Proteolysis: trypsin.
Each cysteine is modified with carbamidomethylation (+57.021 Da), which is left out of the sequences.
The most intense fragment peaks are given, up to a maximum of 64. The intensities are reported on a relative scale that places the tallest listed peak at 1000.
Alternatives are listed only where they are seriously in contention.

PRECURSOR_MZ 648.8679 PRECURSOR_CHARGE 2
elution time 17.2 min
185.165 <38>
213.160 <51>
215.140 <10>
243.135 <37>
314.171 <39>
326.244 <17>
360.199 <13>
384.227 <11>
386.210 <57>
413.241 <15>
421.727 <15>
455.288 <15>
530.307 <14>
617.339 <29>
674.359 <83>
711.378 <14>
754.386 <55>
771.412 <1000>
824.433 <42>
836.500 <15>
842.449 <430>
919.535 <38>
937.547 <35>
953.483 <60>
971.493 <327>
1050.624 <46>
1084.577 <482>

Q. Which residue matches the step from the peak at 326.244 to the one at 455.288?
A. A gap of 129.044 fits glutamate (E), residue mass 129.043.

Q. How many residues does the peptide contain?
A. 13 residues.

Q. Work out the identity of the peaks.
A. y8 (771.41); y11 (1084.58); y9 (842.45); y10 (971.49); y7 (674.36); y10-H2O (953.48); y8(2+) (386.21); y8-NH3 (754.39); b2 (213.16); y9-H2O (824.43); int LEA (314.17); a2 (185.17); b10-H2O (919.54); int LE (243.14); y6 (617.34); b3 (326.24); y9(2+) (421.73); b4 (455.29); int VLEA (413.24); y5 (530.31); y3 (360.20); int LE-CO (215.14)

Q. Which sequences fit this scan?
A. LVLEAPGSGIGQR (confidence 99%)

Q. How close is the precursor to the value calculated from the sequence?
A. The m/z calculates to 648.8672, so the error is +1.2 ppm.